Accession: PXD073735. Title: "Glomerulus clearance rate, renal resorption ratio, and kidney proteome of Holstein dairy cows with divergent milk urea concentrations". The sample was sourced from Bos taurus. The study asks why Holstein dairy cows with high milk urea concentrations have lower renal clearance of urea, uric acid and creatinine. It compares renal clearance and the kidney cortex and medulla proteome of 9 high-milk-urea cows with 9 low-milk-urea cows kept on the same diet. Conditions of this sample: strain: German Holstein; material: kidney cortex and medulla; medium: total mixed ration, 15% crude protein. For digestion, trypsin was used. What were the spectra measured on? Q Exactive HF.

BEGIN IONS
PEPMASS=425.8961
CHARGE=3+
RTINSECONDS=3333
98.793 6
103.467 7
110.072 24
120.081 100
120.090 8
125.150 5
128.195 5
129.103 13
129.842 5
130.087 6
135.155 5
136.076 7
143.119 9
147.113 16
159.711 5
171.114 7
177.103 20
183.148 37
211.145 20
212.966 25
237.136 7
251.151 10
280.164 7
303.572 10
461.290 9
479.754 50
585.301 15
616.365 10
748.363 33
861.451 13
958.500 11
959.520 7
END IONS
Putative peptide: LGFPLYSHVDK [0.99]
Elemental formula: C61H90N14O16 | Theoretical neutral mass: 1274.6659 Da | Precursor error: +0.4 ppm | Matched intensity: 72% | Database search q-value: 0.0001
Peak labels:
imm. H	110.072
imm. F	120.081
y1-H2O	129.103
y1-NH3	130.087
imm. Y	136.076
a2	143.119
y1	147.113
b2	171.114
internal PL-CO	183.148
internal PL	211.145
internal HV	237.136
y8++	479.754
y5	585.301
y6	748.363
y7	861.451
y8	958.500